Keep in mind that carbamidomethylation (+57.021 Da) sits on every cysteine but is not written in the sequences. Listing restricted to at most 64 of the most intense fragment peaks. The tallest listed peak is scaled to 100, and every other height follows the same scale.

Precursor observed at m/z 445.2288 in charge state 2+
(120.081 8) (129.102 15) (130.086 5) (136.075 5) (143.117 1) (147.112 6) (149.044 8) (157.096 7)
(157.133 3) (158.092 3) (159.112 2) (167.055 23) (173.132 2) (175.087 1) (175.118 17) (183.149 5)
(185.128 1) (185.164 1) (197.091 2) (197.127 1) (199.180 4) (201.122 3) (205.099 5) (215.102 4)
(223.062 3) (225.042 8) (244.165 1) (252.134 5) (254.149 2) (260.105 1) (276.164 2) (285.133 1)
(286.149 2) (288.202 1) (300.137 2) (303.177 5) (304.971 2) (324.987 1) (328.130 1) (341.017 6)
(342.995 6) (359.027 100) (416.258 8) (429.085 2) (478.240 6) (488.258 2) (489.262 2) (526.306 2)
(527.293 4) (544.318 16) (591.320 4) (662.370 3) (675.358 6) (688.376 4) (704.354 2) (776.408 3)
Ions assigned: [(175.118, "y1 +R"), (303.177, "y2 +Q"), (416.258, "y3 +L"), (544.318, "y4 +Q"), (675.358, "y5 +M"), (776.408, "y6 +T"), (215.102, "b2 +[Acetyl]-AT"), (158.092, "y1-NH3"), (286.149, "y2-NH3"), (526.306, "y4-H2O"), (527.293, "y4-NH3"), (197.091, "b2-H2O"), (328.130, "b3-H2O")]
Sequence: [Acetyl]-ATMQLQR
How sure: confident
Elemental formula: C36H64N12O12S
Monoisotopic mass: 888.4487 Da
Precursor error: -6.4 ppm
Share of listed intensity explained: 21%
Cleavages seen: 6 of 6
Order not fixed by the main ion series: none

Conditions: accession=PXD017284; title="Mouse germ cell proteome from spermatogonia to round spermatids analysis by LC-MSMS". Sample from Mus musculus. Experimental condition: material: male germ cells; fraction: fraction 3. Cleavage enzyme: trypsin. Mass spectrometer: Q Exactive HF. Fragmentation method: HCD.